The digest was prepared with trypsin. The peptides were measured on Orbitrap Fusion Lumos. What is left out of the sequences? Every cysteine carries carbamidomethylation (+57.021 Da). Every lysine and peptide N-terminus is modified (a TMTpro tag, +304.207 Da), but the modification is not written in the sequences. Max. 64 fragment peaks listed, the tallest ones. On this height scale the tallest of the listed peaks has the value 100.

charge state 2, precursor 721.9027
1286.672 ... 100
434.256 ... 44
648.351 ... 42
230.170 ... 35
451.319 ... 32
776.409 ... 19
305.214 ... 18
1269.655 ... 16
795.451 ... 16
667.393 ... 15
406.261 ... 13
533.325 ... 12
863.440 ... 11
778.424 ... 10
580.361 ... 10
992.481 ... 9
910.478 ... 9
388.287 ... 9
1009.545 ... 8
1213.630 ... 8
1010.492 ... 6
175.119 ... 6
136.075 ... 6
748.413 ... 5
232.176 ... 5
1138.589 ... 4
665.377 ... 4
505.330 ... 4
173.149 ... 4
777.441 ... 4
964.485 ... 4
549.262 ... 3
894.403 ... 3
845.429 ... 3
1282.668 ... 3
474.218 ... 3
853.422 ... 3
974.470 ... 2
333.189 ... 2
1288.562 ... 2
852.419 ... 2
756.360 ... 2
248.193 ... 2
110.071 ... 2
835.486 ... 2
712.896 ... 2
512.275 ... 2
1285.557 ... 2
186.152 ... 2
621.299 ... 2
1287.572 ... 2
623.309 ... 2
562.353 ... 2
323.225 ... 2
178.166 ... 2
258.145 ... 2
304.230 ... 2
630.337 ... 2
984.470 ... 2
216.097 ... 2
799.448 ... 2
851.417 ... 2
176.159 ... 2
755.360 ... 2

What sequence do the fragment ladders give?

The precursor at m/z 721.9027 with charge 2+ has a neutral mass of 1441.791 Da.

y series, C-terminal residue first, counted from water plus a proton (19.018):
y1 451.319: +432.301 = K(+304.21)
y2 580.361: +129.042 = E
y3 667.393: +87.032 = S
y4 795.451: +128.058 = Q
y5 910.478: +115.027 = D
y6 1009.545: +99.067 = V
Final y -> MH+: 433.25 = E with the terminal +304.21

From the N-terminus, the b series, with one proton (1.007) as its origin:
b1 434.256: +433.249 = E with the terminal +304.21
b2 533.325: +99.069 = V
b3 648.351: +115.026 = D
b4 776.409: +128.058 = Q
b5 863.440: +87.031 = S
b6 992.481: +129.041 = E
MH+ minus water minus the last b ion: 432.31 = K(+304.21)

The peptide matched here is EVDQSEK; its mass is calculated as 1441.791 Da.

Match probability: 0.99
Fragment assignments: {"y1": 451.319, "y2": 580.361, "y3": 667.393, "y4": 795.451, "y5": 910.478, "y6": 1009.545, "b1": 434.256, "b2": 533.325, "b3": 648.351, "b4": 776.409, "b5": 863.440, "b6": 992.481, "y2-H2O": 562.353, "y4-H2O": 777.441, "y4-NH3": 778.424, "b3-H2O": 630.337, "b5-H2O": 845.429, "b6-H2O": 974.470, "a1": 406.261, "a2": 505.330, "a4": 748.413, "a6": 964.485, "precursor-H2O++": 712.896, "internal QS": 216.097, "cleaved tag": 305.214}